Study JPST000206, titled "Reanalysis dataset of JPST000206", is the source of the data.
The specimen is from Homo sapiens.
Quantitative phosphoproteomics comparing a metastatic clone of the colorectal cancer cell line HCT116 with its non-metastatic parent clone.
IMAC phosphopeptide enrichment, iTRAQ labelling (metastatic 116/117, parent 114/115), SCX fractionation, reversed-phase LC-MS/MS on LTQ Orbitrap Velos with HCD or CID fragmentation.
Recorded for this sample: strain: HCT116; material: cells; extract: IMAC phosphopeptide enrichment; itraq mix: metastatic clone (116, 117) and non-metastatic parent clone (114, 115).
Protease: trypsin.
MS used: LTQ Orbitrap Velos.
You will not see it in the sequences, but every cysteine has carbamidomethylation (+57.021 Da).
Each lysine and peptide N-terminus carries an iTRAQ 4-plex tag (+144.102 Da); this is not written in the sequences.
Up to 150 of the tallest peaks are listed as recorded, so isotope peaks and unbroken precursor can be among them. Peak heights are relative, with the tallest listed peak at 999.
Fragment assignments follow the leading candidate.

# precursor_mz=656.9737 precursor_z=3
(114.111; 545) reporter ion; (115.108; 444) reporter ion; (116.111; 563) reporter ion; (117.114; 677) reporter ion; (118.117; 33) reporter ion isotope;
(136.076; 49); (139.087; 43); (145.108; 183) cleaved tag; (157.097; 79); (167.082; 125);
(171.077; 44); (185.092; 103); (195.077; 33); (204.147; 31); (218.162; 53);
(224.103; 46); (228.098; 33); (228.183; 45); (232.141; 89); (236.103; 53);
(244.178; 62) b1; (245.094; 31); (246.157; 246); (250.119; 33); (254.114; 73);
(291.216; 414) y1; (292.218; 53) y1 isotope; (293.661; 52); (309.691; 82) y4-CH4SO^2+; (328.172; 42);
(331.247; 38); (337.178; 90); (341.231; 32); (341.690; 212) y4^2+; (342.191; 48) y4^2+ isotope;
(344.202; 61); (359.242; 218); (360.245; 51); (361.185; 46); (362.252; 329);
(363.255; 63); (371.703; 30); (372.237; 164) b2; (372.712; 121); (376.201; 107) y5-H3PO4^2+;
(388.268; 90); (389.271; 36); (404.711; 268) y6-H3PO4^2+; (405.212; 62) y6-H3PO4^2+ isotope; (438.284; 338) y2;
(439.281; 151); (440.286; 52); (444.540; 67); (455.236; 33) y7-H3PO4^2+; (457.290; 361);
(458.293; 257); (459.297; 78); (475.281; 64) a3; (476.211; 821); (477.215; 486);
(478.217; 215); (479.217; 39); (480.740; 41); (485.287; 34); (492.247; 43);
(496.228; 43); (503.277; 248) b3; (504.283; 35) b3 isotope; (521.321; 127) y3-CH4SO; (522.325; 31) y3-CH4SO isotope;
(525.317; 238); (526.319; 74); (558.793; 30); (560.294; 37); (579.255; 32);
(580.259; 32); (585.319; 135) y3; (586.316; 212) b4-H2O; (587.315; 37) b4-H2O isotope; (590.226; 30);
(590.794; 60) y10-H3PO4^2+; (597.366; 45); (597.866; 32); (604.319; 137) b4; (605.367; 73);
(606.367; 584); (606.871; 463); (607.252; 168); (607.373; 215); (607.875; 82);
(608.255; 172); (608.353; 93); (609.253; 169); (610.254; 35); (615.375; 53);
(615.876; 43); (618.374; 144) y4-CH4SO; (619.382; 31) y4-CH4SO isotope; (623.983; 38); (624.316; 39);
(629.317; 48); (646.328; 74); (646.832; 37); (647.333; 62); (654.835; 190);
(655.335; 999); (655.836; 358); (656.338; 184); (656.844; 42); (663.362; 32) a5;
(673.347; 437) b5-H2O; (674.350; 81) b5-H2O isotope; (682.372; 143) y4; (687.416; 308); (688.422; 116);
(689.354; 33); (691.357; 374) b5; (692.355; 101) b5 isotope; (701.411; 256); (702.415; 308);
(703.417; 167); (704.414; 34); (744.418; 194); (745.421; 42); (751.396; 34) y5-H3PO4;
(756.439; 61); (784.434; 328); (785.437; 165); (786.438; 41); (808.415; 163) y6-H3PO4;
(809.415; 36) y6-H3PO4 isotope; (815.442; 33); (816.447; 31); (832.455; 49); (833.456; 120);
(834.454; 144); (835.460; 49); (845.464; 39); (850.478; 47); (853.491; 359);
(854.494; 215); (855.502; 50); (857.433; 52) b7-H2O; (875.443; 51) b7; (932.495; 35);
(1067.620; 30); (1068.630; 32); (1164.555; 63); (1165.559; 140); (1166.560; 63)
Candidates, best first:
1. VQMTSPSSTGS[+79.9663]PM[+15.9949]FK [0.99]
Mods: phosphorylation on S11 and oxidation on M13
Elemental formula: C75[13C]6H134N19[15N]2O29PS2
Monoisotopic mass: 1967.8977 Da
Precursor mass error: +0.8 ppm
Intensity explained: 34%
Bond coverage: 10 of 14
Source protein: Nuclear pore complex protein Nup153 (NUP153, P49790)
Location: 512-526
Taxon: Homo sapiens
Neutral mass: 1967.899 Da